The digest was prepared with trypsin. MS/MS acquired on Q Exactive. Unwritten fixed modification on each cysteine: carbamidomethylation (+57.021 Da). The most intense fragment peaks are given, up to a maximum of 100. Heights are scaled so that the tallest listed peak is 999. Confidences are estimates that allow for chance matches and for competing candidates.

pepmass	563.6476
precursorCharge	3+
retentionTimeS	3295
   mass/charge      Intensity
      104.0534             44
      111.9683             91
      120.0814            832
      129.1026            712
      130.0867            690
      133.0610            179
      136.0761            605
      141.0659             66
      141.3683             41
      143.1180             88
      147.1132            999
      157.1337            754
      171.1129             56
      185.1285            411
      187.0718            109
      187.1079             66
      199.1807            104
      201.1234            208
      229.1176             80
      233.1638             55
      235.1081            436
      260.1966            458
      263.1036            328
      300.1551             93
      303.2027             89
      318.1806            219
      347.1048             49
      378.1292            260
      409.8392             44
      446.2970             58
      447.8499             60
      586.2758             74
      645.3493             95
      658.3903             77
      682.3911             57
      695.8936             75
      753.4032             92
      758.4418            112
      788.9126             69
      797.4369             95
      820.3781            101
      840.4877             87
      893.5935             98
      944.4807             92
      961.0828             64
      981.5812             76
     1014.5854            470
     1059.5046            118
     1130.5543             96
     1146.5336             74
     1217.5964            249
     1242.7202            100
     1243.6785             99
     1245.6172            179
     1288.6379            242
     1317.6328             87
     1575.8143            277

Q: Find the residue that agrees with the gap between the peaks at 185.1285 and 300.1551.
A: The gap amounts to 115.0266; the matching residue is aspartate (D) at residue mass 115.0269.

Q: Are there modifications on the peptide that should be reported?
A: None to report.

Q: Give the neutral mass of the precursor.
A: By the relation M = (m/z − 1.00728) × 3, M is 1687.921 Da.

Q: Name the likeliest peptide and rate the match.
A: IADFDLSIRPDSVLK, very strong

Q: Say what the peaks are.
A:
120.0814	immonium F
129.1026	y1-H2O
130.0867	y1-NH3
147.1132	y1
157.1337	a2
185.1285	b2
187.0718	internal AD
187.1079	internal SV
201.1234	internal LS
229.1176	internal DL
235.1081	internal DF-CO
260.1966	y2
263.1036	internal DF
300.1551	b3
378.1292	internal DFD
446.2970	y4
1014.5854	y9
1242.7202	y11
1575.8143	y14